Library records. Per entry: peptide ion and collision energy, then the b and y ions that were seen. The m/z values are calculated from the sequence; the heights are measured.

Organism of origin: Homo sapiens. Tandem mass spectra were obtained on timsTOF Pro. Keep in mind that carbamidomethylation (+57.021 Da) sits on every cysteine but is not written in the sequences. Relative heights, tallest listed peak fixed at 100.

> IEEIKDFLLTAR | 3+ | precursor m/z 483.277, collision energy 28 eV
243.134 50 b2
347.204 35 y3
372.177 67 b3
460.288 68 y4
482.285 37 y8++
485.261 24 b4
573.372 64 y5
603.348 65 y10++
667.869 58 y11++
720.440 100 y6
728.383 24 b6
835.467 97 y7
875.451 39 b7
963.562 47 y8
988.535 26 b8
1076.646 57 y9

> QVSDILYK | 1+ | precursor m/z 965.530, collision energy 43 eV
423.260 100 y3
430.193 87 b4
536.344 52 y4
543.277 49 b5
656.361 57 b6
819.425 42 b7

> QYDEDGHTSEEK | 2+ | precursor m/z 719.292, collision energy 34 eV
407.156 84 b3
730.337 25 y6
787.358 100 y7
845.306 27 b7
902.385 86 y8
1031.428 43 y9
1033.386 54 b9

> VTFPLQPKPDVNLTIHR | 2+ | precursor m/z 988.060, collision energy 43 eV
558.329 75 b5
686.387 67 b6
852.505 55 y7
911.535 63 b8
1064.585 35 y9
1123.615 72 b10
1289.732 100 y11

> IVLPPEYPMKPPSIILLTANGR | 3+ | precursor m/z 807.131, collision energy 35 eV
518.268 43 y5
626.375 100 y12++
631.352 60 y6
633.352 64 b11++
744.436 45 y7
1047.574 44 y19++